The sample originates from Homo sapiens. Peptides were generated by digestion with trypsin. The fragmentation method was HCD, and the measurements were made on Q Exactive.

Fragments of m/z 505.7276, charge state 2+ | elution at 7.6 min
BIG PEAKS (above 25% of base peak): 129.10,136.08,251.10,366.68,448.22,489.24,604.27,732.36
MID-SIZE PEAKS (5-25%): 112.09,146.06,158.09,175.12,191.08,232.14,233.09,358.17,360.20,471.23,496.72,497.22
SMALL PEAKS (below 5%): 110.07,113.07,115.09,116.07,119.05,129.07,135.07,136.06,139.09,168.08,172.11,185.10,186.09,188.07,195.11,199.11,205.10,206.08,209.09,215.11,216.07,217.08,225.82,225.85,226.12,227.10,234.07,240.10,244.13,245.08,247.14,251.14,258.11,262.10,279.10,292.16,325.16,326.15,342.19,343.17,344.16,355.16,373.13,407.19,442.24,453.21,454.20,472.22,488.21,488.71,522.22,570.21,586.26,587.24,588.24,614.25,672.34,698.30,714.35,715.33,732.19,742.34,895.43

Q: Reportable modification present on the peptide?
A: No, nothing to report.

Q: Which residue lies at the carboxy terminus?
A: That is arginine (R).

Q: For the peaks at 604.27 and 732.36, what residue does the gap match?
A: The gap comes to 128.09. The residue that fits is lysine (K), residue mass 128.09.

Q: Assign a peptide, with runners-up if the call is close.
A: DYKDEQGR
Confidence in the match: 0.99

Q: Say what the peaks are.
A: 604.27 [y5], 251.10 [a2], 136.08 [imm. Y], 448.22 [y7++], 732.36 [y6], 489.24 [y4], 366.68 [y6++], 360.20 [y3], 175.12 [y1], 158.09 [y1-NH3], 497.22 [prec-NH3++], 358.17 [y6-NH3++], 232.14 [y2], 471.23 [y4-H2O], 112.09 [imm. R-NH3], 496.72 [prec-H2O++], 245.08 [int(DE)], 343.17 [y3-NH3], 292.16 [int(YK)], 217.08 [int(DE-CO)], 715.33 [y6-NH3], 587.24 [y5-NH3], 215.11 [y2-NH3], 522.22 [b4], 279.10 [b2], 586.26 [y5-H2O], 240.10 [int(EQ-H2O)], 258.11 [int(EQ)], 244.13 [int(KD)], 714.35 [y6-H2O], 342.19 [y3-H2O], 186.09 [int(QG)], 373.13 [int(DEQ)]